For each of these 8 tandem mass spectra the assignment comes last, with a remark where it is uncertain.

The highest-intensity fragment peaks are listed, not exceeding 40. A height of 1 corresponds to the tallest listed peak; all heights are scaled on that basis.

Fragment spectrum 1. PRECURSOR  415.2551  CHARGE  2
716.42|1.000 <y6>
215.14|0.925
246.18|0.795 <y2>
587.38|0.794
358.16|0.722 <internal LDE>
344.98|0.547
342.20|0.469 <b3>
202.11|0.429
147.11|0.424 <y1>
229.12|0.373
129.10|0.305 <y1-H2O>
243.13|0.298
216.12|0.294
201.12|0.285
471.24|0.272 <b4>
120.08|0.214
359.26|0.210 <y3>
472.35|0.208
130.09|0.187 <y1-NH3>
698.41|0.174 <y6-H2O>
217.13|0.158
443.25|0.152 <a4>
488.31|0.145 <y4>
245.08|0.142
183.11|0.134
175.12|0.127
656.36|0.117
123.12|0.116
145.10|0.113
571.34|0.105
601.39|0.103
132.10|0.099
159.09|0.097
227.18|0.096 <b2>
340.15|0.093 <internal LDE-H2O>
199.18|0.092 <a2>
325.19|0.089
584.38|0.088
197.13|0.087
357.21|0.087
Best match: ILDELVK
Confidence: fairly confident, 90%
Lower-ranked matches: LEDLIVK (doubtful, 5%)
More than one peptide fits the precursor and some of the fragments.
Chemical formula: C38H68N8O12; Mass error: -0.0 ppm; Cleavages seen: 6 of 6; Residues the ladder does not order: none

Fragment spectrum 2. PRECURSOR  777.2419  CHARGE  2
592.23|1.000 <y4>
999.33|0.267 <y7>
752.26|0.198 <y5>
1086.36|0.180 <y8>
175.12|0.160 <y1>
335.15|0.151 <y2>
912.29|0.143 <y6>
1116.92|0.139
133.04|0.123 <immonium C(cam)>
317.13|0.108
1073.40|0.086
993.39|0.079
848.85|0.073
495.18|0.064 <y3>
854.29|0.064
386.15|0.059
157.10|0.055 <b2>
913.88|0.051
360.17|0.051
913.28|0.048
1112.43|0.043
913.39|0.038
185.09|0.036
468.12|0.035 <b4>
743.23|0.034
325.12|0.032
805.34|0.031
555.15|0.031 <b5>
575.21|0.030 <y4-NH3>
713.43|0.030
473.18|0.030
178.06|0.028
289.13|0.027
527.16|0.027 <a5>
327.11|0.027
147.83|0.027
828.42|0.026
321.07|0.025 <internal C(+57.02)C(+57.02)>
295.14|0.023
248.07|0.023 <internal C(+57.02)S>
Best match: VGC(+47.98)C(+57.02)SSC(+57.02)C(+57.02)PC(+57.02)C(+57.02)R
Confidence: fairly confident, 90%
Chemical formula: C52H88N20O23S6; Mass error: +2.4 ppm; Cleavages seen: 9 of 11; Residues the ladder does not order: V1-G2, C3-C4

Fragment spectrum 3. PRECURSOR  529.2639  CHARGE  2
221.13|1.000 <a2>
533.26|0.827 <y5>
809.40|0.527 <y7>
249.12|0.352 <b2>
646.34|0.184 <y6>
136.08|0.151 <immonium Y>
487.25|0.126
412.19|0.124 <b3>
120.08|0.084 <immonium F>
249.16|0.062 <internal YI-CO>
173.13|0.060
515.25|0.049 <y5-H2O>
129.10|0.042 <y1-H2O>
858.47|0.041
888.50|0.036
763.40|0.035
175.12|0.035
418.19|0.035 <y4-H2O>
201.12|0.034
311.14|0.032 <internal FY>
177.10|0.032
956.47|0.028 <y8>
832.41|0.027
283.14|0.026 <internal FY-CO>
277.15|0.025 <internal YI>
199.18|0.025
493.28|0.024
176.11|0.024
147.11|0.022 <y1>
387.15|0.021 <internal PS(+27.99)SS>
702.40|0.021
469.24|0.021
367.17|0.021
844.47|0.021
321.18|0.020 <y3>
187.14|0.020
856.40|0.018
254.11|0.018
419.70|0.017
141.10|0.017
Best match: TFYIPS(+27.99)SSK
Confidence: leaning, 80%

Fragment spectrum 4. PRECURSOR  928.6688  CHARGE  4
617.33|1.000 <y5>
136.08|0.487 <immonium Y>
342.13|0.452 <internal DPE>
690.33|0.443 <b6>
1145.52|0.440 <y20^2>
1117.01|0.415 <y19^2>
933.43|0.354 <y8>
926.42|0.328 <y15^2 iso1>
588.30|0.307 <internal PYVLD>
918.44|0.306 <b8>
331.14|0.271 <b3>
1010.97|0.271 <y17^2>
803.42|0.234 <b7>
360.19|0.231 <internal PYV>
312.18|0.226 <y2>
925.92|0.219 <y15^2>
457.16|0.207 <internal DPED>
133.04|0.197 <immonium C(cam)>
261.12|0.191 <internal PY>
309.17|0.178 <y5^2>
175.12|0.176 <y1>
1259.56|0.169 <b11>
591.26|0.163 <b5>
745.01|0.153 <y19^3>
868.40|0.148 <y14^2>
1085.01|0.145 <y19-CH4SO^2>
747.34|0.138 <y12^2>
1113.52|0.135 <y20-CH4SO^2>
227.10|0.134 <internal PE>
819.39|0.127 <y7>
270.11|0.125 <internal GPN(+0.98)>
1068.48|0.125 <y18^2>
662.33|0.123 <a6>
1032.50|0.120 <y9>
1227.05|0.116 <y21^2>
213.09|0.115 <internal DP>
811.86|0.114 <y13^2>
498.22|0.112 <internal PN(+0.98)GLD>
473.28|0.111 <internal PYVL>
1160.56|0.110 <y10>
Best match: LGC(+57.02)PYVLDPEDYGPN(+0.98)GLDIEWM(+15.99)QVNSDPAHHR
Confidence: leaning, 80%
Lower-ranked matches: LGC(+57.02)PYVLDPEDYGPN(+0.98)GLDIEW(+15.99)MQVNSDPAHHR (doubtful, 20%)
The site of the modification is ambiguous.
Protein match: V-set and immunoglobulin domain-containing protein 8 (VSIG8, P0DPA2)

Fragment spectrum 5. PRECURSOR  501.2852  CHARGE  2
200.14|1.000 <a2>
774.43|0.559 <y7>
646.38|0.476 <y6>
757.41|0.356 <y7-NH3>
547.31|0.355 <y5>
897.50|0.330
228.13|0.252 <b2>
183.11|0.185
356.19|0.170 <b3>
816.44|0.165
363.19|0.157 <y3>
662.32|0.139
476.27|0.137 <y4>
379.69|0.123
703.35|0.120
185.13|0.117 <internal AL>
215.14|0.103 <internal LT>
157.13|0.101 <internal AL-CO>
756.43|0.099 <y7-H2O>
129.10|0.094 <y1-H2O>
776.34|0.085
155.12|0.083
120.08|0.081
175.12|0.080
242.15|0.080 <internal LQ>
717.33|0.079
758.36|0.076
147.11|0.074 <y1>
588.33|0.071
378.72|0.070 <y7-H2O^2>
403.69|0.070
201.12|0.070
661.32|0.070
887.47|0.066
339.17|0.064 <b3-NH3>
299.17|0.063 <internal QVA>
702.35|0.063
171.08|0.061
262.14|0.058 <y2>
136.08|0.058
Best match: NLQVALTS(+27.99)K
Confidence: fairly confident, 85%
Chemical formula: C43H76N12O15; Mass error: +0.5 ppm; Cleavages seen: 7 of 8; Protein match: Collagen alpha-3(VI) chain (COL6A3, P12111); Residues the ladder does not order: N1-L2

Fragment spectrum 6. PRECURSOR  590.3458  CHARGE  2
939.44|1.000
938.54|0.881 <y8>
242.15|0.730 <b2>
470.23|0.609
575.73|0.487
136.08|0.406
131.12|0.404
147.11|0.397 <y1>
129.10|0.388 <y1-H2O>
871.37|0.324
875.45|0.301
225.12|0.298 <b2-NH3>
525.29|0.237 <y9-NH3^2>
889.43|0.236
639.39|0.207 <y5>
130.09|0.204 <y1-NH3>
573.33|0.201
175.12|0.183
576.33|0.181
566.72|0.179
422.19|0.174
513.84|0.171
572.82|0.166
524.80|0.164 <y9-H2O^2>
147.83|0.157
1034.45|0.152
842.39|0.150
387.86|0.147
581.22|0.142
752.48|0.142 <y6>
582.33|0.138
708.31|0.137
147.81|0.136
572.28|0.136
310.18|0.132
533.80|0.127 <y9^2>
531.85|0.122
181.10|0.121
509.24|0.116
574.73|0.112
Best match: LQGEIAHVK(+57.02)K
Confidence: tentative, 40%
Lower-ranked matches: LQGEIAH(+57.02)VKK (doubtful, 30%)
The site of the modification is ambiguous.

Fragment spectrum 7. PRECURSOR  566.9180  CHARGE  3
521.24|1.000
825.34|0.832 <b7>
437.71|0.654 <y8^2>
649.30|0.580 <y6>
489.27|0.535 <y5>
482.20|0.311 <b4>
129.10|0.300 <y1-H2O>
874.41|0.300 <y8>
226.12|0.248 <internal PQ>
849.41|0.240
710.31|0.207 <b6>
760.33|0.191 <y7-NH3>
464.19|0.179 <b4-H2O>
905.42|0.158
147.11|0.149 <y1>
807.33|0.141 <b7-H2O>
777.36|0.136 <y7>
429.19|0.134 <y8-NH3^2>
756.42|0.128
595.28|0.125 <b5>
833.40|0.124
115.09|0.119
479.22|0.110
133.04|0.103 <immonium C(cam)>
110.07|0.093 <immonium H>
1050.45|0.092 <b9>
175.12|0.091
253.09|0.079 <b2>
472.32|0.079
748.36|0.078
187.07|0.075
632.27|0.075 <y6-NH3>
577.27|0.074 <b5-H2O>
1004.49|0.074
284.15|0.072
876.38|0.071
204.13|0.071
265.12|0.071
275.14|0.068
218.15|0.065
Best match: HS(+27.99)QTIDDPQC(+57.02)PSGTK
Confidence: leaning, 70%
Lower-ranked matches: (+27.99)-HSQTIDDPQC(+57.02)PSGTK (doubtful, 15%)
The site of the modification is ambiguous.
Protein match: Collagen alpha-1(IV) chain (COL4A1, P02462)

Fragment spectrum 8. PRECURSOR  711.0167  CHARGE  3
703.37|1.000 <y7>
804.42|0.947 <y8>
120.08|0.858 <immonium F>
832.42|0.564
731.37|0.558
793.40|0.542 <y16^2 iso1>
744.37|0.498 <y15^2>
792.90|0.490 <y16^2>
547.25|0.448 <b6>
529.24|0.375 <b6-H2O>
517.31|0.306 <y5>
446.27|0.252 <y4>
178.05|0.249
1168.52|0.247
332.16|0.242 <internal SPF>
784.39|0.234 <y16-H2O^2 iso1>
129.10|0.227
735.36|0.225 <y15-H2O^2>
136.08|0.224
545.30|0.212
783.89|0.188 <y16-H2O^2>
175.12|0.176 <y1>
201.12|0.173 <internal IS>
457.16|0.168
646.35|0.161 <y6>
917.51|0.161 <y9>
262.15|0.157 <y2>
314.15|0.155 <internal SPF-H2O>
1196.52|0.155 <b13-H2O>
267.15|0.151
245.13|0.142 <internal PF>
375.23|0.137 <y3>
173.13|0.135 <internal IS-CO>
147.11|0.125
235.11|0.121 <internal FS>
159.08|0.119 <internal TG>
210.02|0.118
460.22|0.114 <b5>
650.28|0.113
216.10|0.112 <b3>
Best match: AGSPFSPPPSSSS(+27.99)LTGEAAISR
Confidence: doubtful, 20%
Lower-ranked matches: AGSPFSPPPS(+27.99)SSSLTGEAAISR (doubtful, 20%); AGSPFSPPPSS(+27.99)SSLTGEAAISR (doubtful, 20%); AGSPFSPPPSSS(+27.99)SLTGEAAISR (doubtful, 20%)
The site of the modification is ambiguous.
Protein match: PDZ and LIM domain protein 2 (PDLIM2, Q96JY6)

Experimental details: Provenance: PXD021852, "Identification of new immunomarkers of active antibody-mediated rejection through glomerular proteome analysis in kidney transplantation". The sample was obtained from Homo sapiens. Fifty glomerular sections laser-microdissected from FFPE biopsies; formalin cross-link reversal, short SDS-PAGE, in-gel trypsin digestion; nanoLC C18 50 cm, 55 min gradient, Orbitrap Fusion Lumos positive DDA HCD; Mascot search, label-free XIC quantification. The enzyme used for digestion was trypsin. What were the spectra measured on? Orbitrap Fusion Lumos.